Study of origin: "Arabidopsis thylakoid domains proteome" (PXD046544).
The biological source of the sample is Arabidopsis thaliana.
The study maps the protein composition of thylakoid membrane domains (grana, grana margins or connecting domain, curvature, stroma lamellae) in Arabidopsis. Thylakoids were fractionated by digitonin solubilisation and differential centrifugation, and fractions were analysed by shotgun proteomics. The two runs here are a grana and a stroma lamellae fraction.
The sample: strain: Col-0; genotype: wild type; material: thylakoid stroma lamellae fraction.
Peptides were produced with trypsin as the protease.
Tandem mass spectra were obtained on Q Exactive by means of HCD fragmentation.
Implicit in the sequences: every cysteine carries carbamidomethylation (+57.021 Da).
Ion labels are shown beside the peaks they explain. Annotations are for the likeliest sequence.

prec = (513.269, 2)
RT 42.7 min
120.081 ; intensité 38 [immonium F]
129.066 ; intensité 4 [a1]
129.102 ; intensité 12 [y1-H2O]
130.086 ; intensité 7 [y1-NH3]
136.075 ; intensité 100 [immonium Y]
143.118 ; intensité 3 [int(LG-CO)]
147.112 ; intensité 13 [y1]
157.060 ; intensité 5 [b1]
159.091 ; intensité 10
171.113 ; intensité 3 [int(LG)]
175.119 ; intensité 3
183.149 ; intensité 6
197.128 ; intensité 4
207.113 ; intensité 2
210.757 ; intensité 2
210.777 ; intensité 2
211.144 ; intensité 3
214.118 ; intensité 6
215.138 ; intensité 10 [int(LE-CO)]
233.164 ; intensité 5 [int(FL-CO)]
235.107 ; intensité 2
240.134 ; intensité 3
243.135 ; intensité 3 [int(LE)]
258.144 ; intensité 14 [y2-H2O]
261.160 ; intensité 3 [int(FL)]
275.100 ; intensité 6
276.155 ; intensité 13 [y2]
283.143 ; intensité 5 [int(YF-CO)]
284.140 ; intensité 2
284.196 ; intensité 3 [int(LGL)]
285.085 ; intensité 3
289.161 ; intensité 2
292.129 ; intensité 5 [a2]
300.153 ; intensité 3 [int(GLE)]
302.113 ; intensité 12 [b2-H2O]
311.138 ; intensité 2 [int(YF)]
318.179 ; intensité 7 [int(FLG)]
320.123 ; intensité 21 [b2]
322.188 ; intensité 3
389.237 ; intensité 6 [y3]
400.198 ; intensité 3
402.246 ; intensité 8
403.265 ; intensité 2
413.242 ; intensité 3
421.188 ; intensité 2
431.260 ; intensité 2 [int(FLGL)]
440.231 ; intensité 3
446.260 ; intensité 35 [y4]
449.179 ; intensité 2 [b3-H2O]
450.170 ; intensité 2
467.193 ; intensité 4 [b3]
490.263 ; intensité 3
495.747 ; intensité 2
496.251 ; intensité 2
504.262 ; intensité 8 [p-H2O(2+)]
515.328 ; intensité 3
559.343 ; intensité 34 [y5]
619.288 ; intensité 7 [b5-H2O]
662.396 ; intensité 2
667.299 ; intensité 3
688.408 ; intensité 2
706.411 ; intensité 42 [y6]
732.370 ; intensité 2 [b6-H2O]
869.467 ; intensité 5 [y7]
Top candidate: (fo)-QYFLGLEK
Probability correct: 85%
Runners-up: something else 15%
Elemental formula: C49H72N10O14; Theoretical neutral mass: 1024.5229 Da; Share of listed intensity explained: 81%; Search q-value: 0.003; From protein: Photosystem I chlorophyll a/b-binding protein 3-1, chloroplastic (LHCA3, Q9SY97); Location: 183-190; Protein's organism: Arabidopsis thaliana; Order not fixed by the main ion series: none